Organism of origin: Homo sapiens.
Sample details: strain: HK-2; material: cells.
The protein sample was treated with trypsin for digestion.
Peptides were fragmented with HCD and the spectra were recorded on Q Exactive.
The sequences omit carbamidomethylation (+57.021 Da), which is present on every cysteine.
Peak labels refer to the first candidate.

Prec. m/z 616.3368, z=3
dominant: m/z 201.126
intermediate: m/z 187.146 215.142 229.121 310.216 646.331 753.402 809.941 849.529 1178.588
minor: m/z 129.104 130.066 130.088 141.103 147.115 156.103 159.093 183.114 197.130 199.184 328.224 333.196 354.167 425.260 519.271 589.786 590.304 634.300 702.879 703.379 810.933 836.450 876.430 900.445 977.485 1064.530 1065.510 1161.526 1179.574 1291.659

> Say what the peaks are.
ion	m/z
y1 +K	147.115
y2 +W	333.196
y3 +W	519.271
y4 +D	634.300
y6 +NK	876.430
y7 +T	977.485
y8 +S	1064.530
y9 +N	1178.588
y9²⁺	589.786
y10 +L	1291.659
y10²⁺	646.331
y11²⁺ +L	702.879
y12²⁺ +T	753.402
y13²⁺ +L	809.941
b2 +DI	229.121
y1-H2O	129.104
y1-NH3	130.088
y9-NH3	1161.526
a2	201.126
internal LT-CO	187.146
internal LT-H2O	197.130
internal LT	215.142
internal ILT-H2O	310.216
internal ILT	328.224
imm(W)	159.093
y11²⁺+i	703.379

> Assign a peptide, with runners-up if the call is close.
{"DILTLLNSTNKDWWK": 0.99}

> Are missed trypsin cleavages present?
1, located after K11.

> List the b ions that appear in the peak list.
b2.

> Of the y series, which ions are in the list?
y1, y2, y3, y4, y6, y7, y8, y9, y10, y11, y12 and y13.

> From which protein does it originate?
Spectrin alpha chain, non-erythrocytic 1 (SPTAN1, Q13813), residues 992 to 1006.